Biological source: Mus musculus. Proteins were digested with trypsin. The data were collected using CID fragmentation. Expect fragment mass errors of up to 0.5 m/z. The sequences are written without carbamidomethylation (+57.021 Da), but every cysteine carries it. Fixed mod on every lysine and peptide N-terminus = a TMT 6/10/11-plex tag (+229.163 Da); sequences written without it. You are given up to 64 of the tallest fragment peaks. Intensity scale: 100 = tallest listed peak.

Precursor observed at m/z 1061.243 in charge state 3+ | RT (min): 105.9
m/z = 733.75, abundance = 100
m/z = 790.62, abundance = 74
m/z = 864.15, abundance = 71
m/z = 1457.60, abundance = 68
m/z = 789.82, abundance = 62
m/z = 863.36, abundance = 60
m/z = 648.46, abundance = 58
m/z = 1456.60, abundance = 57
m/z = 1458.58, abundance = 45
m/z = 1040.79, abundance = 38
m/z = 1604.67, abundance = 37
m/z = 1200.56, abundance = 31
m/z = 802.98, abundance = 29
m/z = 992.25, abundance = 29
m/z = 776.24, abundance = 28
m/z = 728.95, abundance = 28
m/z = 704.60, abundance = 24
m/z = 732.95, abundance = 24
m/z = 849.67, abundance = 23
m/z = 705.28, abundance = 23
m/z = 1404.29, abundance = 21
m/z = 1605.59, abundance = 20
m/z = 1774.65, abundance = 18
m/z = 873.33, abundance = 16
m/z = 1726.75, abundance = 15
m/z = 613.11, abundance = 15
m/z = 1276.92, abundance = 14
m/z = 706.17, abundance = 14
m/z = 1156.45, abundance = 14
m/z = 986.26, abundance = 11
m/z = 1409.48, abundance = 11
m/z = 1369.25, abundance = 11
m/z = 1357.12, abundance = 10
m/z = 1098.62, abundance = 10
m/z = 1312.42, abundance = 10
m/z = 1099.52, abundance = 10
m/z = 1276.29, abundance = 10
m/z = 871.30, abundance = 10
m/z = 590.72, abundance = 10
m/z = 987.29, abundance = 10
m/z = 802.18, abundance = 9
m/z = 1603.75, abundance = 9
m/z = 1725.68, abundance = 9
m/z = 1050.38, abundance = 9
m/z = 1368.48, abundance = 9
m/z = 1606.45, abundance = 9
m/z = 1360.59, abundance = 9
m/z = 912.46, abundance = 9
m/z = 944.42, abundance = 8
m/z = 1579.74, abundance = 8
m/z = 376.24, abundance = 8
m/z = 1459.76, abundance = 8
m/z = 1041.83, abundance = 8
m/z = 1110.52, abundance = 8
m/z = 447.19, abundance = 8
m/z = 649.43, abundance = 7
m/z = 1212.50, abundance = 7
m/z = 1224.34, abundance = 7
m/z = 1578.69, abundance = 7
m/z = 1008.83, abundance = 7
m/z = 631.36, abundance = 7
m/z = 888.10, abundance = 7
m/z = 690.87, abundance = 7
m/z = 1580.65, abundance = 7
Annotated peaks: 376.24 y1 +K | 447.19 y2 +A | 631.36 y4 +AL | 873.33 y6 +LE | 1456.60 y12 | 728.95 y12++ | 1603.75 y13 +F | 1098.62 y19++ | 732.95 y19+++ | 1156.45 y20++ +D | 871.30 b5 | 613.11 b8++ +DTH | 648.46 b9++ +A | 705.28 b10++ +I | 733.75 b11++ +G | 1578.69 b12 +I | 789.82 b12++ | 863.36 b13++ +F | 912.46 b14++ +P | 992.25 b15++ +C | 1040.79 b16++ +P | 1276.29 b21++ | 1368.48 b23++ +AL | 1110.52 b18-H2O++ | 944.42 y7 or y16++ | 1579.74 b12 iso1
First choice: IQWVDDTHAIGIFPCPASALEALAK (prob. 0.99)
Mods: only the fixed ones; Elemental formula: C140[13C]8H231N33[15N]2O40S; Calculated monoisotopic mass: 3180.7047 Da; Intensity explained: 47%; Bond coverage: 15 of 24; Residues the ladder does not order: I1-D5, T7-H8, A17-A19, L20-E21, A22-L23